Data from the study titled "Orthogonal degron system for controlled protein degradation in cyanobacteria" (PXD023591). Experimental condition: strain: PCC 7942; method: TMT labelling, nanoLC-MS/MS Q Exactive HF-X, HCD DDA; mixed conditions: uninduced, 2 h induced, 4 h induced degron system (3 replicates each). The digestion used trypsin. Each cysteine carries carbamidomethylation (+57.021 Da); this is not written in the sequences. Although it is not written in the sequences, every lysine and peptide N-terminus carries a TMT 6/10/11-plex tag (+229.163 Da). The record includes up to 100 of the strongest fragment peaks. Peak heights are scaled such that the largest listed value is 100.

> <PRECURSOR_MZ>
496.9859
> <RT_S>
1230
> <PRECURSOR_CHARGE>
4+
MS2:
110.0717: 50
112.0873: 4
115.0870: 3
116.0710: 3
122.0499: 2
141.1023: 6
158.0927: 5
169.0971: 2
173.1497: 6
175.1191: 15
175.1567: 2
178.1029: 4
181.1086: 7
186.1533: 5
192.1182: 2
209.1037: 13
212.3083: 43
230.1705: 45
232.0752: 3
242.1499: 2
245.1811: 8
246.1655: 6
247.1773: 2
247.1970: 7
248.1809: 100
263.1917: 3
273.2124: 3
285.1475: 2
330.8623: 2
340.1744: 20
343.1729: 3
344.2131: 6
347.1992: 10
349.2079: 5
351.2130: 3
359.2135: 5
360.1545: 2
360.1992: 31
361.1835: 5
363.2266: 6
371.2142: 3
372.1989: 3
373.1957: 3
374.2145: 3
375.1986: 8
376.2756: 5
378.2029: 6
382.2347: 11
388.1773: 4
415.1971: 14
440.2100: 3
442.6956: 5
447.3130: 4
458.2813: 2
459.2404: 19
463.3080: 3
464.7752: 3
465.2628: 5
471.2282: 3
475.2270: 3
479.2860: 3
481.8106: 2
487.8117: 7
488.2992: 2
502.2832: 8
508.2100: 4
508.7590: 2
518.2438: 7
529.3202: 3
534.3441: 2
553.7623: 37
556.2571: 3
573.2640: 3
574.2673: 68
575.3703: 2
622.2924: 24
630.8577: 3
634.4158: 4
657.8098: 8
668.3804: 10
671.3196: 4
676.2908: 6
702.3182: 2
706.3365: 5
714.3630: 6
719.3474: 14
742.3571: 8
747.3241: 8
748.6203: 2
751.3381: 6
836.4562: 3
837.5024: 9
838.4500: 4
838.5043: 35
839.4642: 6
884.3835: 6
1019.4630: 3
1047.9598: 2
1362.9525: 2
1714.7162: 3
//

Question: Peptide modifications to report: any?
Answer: No modification to report.

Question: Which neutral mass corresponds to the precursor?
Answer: That works out to 1983.914 Da: (m/z − 1.00728) × 4.

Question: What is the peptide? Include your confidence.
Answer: NDDPAHACRPFDQGR, probability 99%

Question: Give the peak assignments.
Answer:
110.0717  imm H
112.0873  imm R-NH3
158.0927  y1-NH3
175.1191  y1
230.1705  whole tag
343.1729  y3-NH3
344.2131  b1
360.1545  internal PFD
360.1992  y3
388.1773  internal ACR
415.1971  y10+++
440.2100  b6++
459.2404  b2
471.2282  y12+++
475.2270  y4
518.2438  y8++
553.7623  y9++
556.2571  b3-H2O
574.2673  b3
622.2924  y5
657.8098  y11++
671.3196  b4
702.3182  y6-NH3
706.3365  y12++
714.3630  a5
719.3474  y6
742.3571  b5

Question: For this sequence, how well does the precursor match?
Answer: Since the calculated m/z is 496.9866, the error works out to -1.4 ppm.

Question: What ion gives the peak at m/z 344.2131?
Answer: m/z 344.2131 corresponds to b1, i.e. the first residue (N), charge 1+.

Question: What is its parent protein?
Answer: 3-oxoacyl-[acyl-carrier-protein] synthase 2 (Synpcc7942_0537, Q31QV0), residues 216 to 230.

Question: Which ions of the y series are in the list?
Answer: y1, y3, y4, y5, y6, y8, y9, y10, y11 and y12.